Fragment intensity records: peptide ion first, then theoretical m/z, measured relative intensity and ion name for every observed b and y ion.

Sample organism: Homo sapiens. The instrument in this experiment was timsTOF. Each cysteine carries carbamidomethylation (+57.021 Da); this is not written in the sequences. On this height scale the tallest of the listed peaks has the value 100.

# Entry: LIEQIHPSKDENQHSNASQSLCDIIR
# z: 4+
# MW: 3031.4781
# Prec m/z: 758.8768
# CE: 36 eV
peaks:
676.3447=84 <y5>
734.4196=85 <b6>
876.4608=20 <y7>
935.9557=66 <b16^2+>
1004.5193=38 <y8>
1014.9903=21 <b18^2+>
1150.0402=100 <y20^2+>
$$$$

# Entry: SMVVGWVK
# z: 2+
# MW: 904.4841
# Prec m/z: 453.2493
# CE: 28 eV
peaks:
432.2605=90 <y3>
489.2820=100 <y4>
588.3504=94 <y5>
687.4188=65 <y6>
818.4593=36 <y7>
$$$$

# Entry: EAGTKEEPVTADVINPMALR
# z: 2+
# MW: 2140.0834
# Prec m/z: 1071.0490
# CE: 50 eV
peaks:
359.1561=100 <b4>
359.2401=35 <y3>
587.3334=16 <y5>
616.2937=21 <b6>
701.3763=42 <y6>
745.3363=50 <b7>
1028.5558=7 <y9>
1042.5051=28 <b10>
1200.6405=42 <y11>
$$$$

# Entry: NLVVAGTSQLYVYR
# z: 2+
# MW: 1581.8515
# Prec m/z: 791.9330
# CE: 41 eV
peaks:
228.1343=38 <b2>
327.2027=68 <b3>
338.1823=73 <y2>
426.2711=100 <b4>
437.2507=62 <y3>
497.3082=46 <b5>
554.3297=29 <b6>
600.3140=37 <y4>
655.3774=45 <b7>
713.3981=41 <y5>
841.4567=5 <y6>
928.4887=21 <y7>
983.5520=28 <b10>
1029.5364=34 <y8>
1086.5579=73 <y9>
1157.5950=47 <y10>
1256.6633=29 <y11>
$$$$

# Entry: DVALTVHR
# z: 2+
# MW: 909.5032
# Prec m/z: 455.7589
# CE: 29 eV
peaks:
215.1026=35 <b2>
286.1397=41 <b3>
312.1779=87 <y2>
411.2463=31 <y3>
512.2939=55 <y4>
625.3780=100 <y5>
696.4152=73 <y6>
$$$$

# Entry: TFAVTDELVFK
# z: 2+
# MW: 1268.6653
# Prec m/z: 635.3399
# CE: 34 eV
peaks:
249.1234=32 <b2>
294.1812=27 <y2>
320.1605=60 <b3>
393.2496=21 <y3>
419.2289=48 <b4>
506.3337=30 <y4>
520.2766=41 <b5>
635.3763=30 <y5>
750.4033=19 <y6>
764.3461=36 <b7>
851.4509=100 <y7>
950.5193=33 <y8>
1021.5565=65 <y9>
1168.6249=5 <y10>
$$$$

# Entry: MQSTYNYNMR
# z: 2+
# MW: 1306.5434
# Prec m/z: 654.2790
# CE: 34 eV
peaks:
306.1594=90 <y2>
420.2024=60 <y3>
583.2657=100 <y4>
697.3086=66 <y5>
1048.4517=19 <y8>
$$$$

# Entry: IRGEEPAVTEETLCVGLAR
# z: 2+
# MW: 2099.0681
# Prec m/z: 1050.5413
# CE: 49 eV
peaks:
456.2565=100 <b4>
585.2991=51 <b5>
852.4574=69 <b8>
889.4924=79 <y8>
1248.6252=90 <y11>
$$$$